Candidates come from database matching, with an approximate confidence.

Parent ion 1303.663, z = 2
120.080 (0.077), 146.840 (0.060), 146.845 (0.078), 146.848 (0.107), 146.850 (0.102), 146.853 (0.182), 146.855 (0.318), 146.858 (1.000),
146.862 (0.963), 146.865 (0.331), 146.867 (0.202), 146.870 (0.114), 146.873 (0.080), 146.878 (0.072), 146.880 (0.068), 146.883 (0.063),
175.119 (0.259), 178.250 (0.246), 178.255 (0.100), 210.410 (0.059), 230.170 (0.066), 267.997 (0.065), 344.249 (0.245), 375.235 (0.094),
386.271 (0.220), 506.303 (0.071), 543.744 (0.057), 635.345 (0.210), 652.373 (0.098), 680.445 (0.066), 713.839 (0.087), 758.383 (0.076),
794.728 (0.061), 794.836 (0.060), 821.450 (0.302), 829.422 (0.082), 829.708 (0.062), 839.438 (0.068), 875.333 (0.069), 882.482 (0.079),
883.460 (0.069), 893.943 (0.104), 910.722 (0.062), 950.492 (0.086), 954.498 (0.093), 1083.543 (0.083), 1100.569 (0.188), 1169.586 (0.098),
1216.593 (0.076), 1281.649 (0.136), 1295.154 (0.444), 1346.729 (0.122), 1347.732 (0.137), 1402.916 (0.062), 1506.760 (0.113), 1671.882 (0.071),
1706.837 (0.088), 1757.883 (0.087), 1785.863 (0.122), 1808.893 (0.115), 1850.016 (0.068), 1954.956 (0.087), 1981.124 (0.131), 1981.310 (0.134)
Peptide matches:
  (tmt)-RHEFTAEC(cam)PSVLELGFETVR: very likely
Chemical formula: C112[13C]4H181N30[15N]O35S; Calculated monoisotopic mass: 2605.3162 Da; Bonds covered: 9 of 19; Measured neutral mass: 2605.311 Da; Order not shown by the fragments: H2-E3, F4-T5, A6-E7, P9-L12, L14-E17, T18-V19
Peaks accounted for:
prec-NH3++ 1295.15
y7 821.45
y1 175.12
b1 386.27
b3-NH3 635.35
b7 1100.57
y12 13C 1347.73
y12 1346.73
b13 1785.86
y13 1506.76
b3 652.37
y3 375.24
b6-NH3 954.50
y15 1706.84
b10-H2O++ 713.84
y17 1954.96
a13 1757.88
y8 950.49
b7-NH3 1083.54
b5-H2O 882.48
imm F 120.08
b2-NH3 506.30
b5-NH3 883.46
cleaved tag 230.17

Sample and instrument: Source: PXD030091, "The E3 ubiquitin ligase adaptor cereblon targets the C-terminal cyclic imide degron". The study's record names Homo sapiens and Bos taurus. Experimental condition: material: eye lens; extract: tryptic peptides, high-pH reversed-phase fraction; fraction: 4. Protease: trypsin. MS2 spectra: HCD, acquired on Orbitrap Fusion Lumos.